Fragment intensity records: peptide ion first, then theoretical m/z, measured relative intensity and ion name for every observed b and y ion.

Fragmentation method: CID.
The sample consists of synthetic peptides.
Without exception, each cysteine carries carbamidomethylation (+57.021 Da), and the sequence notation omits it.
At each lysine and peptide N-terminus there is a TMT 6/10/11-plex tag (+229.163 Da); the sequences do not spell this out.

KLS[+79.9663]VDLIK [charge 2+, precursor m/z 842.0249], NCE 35
#1 359.239 3 = y4++
#2 376.276 95 = y1
#3 483.793 3 = b4++
#4 489.360 32 = y2
#5 492.272 6 = y6++
#6 541.307 6 = b5++
#7 548.814 5 = y7++
#8 587.428 30 = b1
#9 597.849 6 = b6++
#10 602.444 100 = y3
#11 654.391 22 = b7++
#12 700.512 21 = b2
#13 717.471 18 = y4
#14 816.539 29 = y5
#15 867.510 2 = b3
#16 966.579 2 = b4
#17 983.538 64 = y6
#18 1081.606 46 = b5
#19 1096.622 8 = y7
#20 1194.690 7 = b6
#21 1307.774 21 = b7

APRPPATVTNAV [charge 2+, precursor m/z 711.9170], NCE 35
#1 301.207 11 = b1
#2 460.779 3 = b7++
#3 510.314 5 = b8++
#4 554.361 7 = b3
#5 560.837 14 = b9++
#6 604.330 8 = y6
#7 617.859 58 = b10++
#8 653.377 100 = b11++
#9 819.504 2 = b6
#10 869.473 9 = y9
#11 920.552 3 = b7
#12 1019.620 10 = b8
#13 1120.668 6 = b9
#14 1122.627 28 = y11
#15 1234.711 2 = b10

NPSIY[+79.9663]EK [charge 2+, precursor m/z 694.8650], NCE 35
#1 344.213 74 = b1
#2 376.276 22 = y1
#3 441.266 2 = b2
#4 474.736 2 = y5++
#5 505.318 5 = y2
#6 523.262 11 = y6++
#7 528.298 9 = b3
#8 641.382 15 = b4
#9 748.348 12 = y3
#10 861.432 9 = y4
#11 884.412 5 = b5
#12 948.464 11 = y5
#13 1013.454 12 = b6
#14 1045.517 100 = y6

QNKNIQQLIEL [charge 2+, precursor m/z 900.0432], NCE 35
#1 472.272 2 = b2
#2 528.832 2 = b5++
#3 592.861 10 = b6++
#4 656.891 36 = b7++
#5 713.433 100 = b8++
#6 769.975 95 = b9++
#7 829.530 2 = b3
#8 834.496 98 = b10++
#9 943.573 2 = b4
#10 1056.657 5 = b5
#11 1184.715 5 = b6
#12 1312.774 2 = b7
#13 1425.858 1 = b8

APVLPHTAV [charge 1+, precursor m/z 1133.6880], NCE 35
#1 398.260 3 = b2
#2 427.230 2 = y4
#3 497.328 27 = b3
#4 524.283 19 = y5
#5 610.413 100 = b4
#6 637.367 7 = y6
#7 707.465 3 = b5
#8 833.488 57 = y8
#9 844.524 20 = b6
#10 945.572 31 = b7
#11 1016.609 48 = b8

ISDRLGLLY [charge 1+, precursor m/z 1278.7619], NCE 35
#1 430.286 2 = b2
#2 545.313 18 = b3
#3 701.414 10 = b4
#4 734.456 100 = y6
#5 814.498 4 = b5
#6 849.483 5 = y7
#7 871.520 4 = b6
#8 936.515 5 = y8
#9 984.604 17 = b7
#10 1097.688 71 = b8